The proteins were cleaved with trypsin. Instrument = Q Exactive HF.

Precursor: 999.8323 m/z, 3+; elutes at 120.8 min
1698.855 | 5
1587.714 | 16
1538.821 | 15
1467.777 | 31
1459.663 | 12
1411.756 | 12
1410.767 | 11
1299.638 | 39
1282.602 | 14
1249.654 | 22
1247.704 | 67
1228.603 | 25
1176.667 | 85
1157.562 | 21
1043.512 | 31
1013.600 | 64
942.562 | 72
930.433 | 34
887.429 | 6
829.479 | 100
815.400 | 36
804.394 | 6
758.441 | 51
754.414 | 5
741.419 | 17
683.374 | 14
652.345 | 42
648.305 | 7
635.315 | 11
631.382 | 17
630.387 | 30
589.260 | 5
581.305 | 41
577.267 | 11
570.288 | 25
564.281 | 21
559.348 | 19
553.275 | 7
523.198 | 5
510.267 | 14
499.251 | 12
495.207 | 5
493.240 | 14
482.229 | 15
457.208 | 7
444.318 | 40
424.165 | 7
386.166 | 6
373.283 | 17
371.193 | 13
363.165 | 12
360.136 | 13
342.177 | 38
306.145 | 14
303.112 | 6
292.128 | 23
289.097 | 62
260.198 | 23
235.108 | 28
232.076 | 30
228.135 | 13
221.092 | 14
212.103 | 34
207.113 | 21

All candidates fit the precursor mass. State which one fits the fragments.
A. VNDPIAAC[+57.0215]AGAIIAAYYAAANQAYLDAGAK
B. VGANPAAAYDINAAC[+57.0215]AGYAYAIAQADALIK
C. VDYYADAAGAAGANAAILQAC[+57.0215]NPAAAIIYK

Answer: B, VGANPAAAYDINAAC[+57.0215]AGYAYAIAQADALIK.

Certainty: 0.99
Annotated peaks:
829.479: y8
1176.667: y11
942.562: y9
1247.704: y12
1013.600: y10
289.097: internal-C[+57.0215]AG
758.441: y7
652.345: b8
581.305: b7
444.318: y4
1299.638: b14
342.177: b4
815.400: b9
212.103: internal-NP
930.433: b10
1043.512: b11
1467.777: y14
232.076: internal-AC[+57.0215]
630.387: y6
235.108: internal-AY
1228.603: b13
260.198: y2
292.128: internal-AGY
207.113: internal-AY-CO
1157.562: b12
564.281: b7-NH3
559.348: y5
373.283: y3
741.419: y7-NH3
1587.714: b17
1538.821: y15
510.267: b6
306.145: internal-AAY
1282.602: b14-NH3
493.240: b6-NH3
221.092: internal-GY
371.193: internal-ADAL
228.135: b3
360.136: internal-AC[+57.0215]AG
363.165: internal-AGYA
1459.663: b15
635.315: b8-NH3
1410.767: y13
303.112: internal-AAC[+57.0215]
386.166: internal-AQAD
1698.855: y16
589.260: internal-PAAAYD